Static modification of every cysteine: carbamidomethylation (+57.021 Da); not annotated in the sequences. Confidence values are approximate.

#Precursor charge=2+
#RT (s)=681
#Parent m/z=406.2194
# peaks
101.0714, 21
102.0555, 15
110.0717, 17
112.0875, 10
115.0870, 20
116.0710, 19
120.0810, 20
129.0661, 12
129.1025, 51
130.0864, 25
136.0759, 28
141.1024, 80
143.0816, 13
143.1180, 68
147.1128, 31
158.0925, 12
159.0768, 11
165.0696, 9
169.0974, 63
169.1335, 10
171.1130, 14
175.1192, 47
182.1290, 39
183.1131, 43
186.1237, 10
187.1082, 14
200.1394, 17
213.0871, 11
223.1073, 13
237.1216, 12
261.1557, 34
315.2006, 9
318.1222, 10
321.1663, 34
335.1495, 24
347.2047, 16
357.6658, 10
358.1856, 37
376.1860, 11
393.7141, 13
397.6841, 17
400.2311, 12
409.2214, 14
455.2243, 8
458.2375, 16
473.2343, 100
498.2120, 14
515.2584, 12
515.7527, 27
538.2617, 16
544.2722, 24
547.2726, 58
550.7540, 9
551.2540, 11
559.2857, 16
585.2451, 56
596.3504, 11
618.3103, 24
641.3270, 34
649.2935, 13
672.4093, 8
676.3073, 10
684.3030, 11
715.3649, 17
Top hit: AVPAPDGGK
Match confidence: confident
Modified residues: none | Elemental formula: C35H58N10O12 | Theoretical neutral mass: 810.4236 Da | Precursor mass error: +0.8 ppm | Protein match: Ferredoxin thioredoxin reductase alpha chain domain-containing protein (D9Q98_006055, A0A9D4TX09) | Measured neutral mass: 810.424 Da | Specificity: one end was not made by the enzyme
Fragment annotation: [(147.1128, "y1"), (261.1557, "y3"), (376.1860, "y4"), (473.2343, "y5"), (237.1216, "y5++"), (544.2722, "y6"), (641.3270, "y7"), (321.1663, "y7++"), (171.1130, "b2"), (129.1025, "y1-H2O"), (130.0864, "y1-NH3"), (186.1237, "y2-H2O"), (187.1082, "y2-NH3"), (455.2243, "y5-H2O"), (143.1180, "a2")]

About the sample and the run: Organism(s): Chlorella vulgaris. Experimental condition: material: whole cells; treatment: spark discharge; extract: pellet; time: directly processed. Digestion protease: trypsin. MS2 spectra: HCD, acquired on Q Exactive.